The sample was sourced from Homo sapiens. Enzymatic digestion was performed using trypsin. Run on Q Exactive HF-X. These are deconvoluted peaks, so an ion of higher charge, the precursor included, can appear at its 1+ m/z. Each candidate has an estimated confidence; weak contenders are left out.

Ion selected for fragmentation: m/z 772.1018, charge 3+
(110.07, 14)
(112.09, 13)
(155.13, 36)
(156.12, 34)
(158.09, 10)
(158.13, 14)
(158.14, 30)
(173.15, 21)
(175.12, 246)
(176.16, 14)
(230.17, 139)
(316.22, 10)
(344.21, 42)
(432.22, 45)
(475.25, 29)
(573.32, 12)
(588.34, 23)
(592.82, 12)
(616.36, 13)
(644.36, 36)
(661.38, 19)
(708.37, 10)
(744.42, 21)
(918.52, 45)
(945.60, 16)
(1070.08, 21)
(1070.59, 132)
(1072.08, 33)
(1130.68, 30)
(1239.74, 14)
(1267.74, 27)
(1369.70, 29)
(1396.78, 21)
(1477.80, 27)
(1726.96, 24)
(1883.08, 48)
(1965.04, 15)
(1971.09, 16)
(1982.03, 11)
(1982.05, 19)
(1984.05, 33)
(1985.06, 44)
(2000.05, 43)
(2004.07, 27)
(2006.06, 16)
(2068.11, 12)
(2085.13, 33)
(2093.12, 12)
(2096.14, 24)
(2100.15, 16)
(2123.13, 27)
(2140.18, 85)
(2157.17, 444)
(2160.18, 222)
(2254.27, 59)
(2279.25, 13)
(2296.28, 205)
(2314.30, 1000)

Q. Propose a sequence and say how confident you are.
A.
- (tmt)-NMLK(tmt)GQHEK(tmt)EAADR (very high)

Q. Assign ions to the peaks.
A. 175.12 (y1 +R) | 432.22 (y4 +AAD) | 918.52 (y6 +K(tmt)E) | 592.82 (y8^2+ +HE) | 1369.70 (y10 +GQ) | 1726.96 (y11 +K(tmt)) | 1971.09 (y13 +ML) | 344.21 (b1 +(tmt)-N) | 475.25 (b2 +M) | 588.34 (b3 +L) | 945.60 (b4 +K(tmt)) | 1130.68 (b6 +GQ) | 1267.74 (b7 +H) | 1396.78 (b8 +E) | 1883.08 (b10 +K(tmt)E) | 2140.18 (b13 +AAD) | 1070.59 (b13^2+) | 158.09 (y1-NH3) | 316.22 (a1) | 1239.74 (a7) | 2314.30 (precursor) | 110.07 (immonium H) | 112.09 (immonium R-NH3) | 230.17 (whole tag)